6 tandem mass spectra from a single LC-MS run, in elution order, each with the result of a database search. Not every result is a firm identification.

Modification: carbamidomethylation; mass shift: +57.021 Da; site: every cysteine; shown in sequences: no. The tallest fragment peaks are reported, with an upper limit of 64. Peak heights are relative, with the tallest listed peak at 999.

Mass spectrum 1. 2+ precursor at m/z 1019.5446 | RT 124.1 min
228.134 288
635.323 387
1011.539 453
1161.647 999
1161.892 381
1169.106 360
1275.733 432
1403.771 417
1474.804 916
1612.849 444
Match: NIAQHAQNPLFIASVSATR (confidence 60%)
Assigned peaks: 228.134: b2, 635.323: b6, 1161.647: y11, 1403.771: y13, 1474.804: y14

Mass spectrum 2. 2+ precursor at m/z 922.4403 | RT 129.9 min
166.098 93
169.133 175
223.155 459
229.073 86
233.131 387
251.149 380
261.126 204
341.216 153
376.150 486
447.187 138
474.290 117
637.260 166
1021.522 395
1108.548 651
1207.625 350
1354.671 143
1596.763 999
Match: M[Oxidation]LDNFVSPYDATVVEK (confidence 90%)
Assigned peaks: 233.131: a2, 261.126: b2, 376.150: b3, 447.187: int. PYDA, 474.290: y4, 637.260: b5, 1021.522: y9, 1108.548: y10, 1207.625: y11, 1354.671: y12

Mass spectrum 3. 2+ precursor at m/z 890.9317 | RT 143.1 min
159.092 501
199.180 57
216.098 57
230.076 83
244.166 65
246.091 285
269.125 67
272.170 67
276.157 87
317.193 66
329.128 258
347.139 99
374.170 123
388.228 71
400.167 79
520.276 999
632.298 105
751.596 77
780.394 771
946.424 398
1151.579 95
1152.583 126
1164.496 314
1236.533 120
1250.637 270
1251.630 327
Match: MNTALDNLQPYPFEK (confidence 90%)
Assigned peaks: 216.098: int. NT, 230.076: int. DN, 246.091: b2, 276.157: y2, 329.128: b3-H2O, 347.139: b3, 374.170: int. PFE, 400.167: b4-H2O, 520.276: y4, 780.394: y6

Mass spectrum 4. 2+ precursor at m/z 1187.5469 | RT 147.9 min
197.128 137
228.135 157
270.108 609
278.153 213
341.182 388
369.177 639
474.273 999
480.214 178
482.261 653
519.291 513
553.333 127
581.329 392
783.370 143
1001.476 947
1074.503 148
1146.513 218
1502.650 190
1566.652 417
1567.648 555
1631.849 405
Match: VQPGDVLVSDM[Oxidation]TDPDWEPVMK (confidence 90%)
Assigned peaks: 228.135: b2, 270.108: int. PGD, 278.153: y2, 369.177: int. PGDV, 474.273: y4, 480.214: b5-NH3, 482.261: int. PGDVL, 581.329: int. PGDVLV, 1001.476: y8, 1502.650: y13-CH4SO, 1566.652: y13, 1567.648: y13 isotope

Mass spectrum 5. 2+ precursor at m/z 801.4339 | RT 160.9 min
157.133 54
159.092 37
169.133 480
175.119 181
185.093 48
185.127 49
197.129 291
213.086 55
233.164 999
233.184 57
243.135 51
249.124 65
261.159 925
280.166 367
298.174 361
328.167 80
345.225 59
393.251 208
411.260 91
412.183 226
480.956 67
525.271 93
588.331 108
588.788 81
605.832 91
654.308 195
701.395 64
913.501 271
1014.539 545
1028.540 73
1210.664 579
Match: FLMPVTIPDAQLEK (confidence 90%)
Assigned peaks: 169.133: int. PV-CO, 185.093: int. PD-CO, 197.129: int. PV, 213.086: int. PD, 233.164: a2, 243.135: int. LE, 261.159: b2, 280.166: int. PVT-H2O, 298.174: int. PVT, 328.167: int. MPV, 411.260: int. PVTI, 412.183: int. PDAQ, 588.331: b5, 605.832: y11^2, 654.308: int. PDAQLE, 913.501: y8, 1014.539: b9, 1210.664: y11

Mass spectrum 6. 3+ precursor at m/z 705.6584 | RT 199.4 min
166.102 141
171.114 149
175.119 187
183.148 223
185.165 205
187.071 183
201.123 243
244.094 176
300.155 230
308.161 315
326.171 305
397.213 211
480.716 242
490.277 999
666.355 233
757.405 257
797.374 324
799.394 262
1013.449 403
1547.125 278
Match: [Gln->pyro-Glu]-QTIADAYDQLTDCFPFAR (confidence 90%)
Assigned peaks: 175.119: y1, 187.071: int. AD, 244.094: int. DQ, 300.155: int. IAD, 308.161: b3-H2O, 326.171: b3, 397.213: b4, 490.277: y4, 797.374: y6, 1013.449: y8

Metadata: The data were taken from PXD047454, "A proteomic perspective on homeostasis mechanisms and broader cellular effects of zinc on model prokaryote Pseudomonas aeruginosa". The material is from Pseudomonas aeruginosa PAO1. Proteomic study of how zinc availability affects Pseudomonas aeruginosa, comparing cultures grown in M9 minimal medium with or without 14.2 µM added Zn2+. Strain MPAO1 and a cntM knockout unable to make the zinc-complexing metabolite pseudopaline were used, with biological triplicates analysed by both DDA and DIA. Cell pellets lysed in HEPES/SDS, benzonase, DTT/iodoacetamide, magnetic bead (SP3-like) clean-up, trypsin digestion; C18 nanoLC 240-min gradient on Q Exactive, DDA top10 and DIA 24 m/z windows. Sample details: material: cells; medium: M9 minimal medium; time: 16 h (mid-log phase). Proteins were subjected to digestion with trypsin. The experiment used Q Exactive as its mass spectrometer.